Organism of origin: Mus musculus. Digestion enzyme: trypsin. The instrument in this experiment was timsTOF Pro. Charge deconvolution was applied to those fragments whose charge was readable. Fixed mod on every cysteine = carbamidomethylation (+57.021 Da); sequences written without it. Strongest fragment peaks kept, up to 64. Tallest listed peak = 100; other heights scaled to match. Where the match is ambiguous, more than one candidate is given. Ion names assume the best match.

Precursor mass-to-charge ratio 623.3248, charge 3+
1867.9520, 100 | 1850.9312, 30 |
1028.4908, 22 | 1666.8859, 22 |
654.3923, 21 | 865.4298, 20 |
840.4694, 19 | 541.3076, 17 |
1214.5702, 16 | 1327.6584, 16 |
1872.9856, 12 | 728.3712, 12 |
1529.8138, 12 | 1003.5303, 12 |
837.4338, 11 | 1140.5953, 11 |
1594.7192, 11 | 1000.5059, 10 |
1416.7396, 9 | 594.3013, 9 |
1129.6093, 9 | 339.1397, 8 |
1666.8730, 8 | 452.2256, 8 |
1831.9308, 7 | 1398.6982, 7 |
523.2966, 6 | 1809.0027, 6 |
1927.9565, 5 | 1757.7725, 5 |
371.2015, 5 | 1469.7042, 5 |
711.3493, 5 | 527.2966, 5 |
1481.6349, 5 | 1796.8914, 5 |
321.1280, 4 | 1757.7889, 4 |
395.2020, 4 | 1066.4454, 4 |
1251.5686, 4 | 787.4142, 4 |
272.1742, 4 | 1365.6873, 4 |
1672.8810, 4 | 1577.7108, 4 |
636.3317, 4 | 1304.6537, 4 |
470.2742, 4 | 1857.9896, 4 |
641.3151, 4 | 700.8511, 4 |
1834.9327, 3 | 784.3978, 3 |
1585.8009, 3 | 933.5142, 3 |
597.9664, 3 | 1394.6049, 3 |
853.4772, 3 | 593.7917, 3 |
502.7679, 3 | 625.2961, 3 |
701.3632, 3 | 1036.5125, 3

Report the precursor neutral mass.
M = (m/z − 1.00728) × 3 = 1866.953 Da.

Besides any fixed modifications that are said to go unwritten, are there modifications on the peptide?
None to report.

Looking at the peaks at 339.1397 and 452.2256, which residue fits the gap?
Gap: 113.0859 | Match: leucine or isoleucine (L/I) | Residue mass: 113.0841

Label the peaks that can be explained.
b3-H2O = 321.1280, b3 = 339.1397, y3 = 371.2015, int AVSH = 395.2020, b4 = 452.2256, y4 = 470.2742, y5-H2O = 523.2966, int HLLY = 527.2966, y5 = 541.3076, y6 = 654.3923, b6-NH3 = 711.3493, b6 = 728.3712, b13-NH3++ = 784.3978, a7 = 837.4338, y7 = 840.4694, b7 = 865.4298, y8 = 1003.5303, b8 = 1028.4908, y9 = 1140.5953, b9 = 1214.5702, b10 = 1327.6584, b11 = 1398.6982, y11 = 1416.7396, y12 = 1529.8138, y13 = 1666.8859, precursor = 1867.9520

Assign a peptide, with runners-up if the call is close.
- SNHLLYHYWIAVSHK 0.99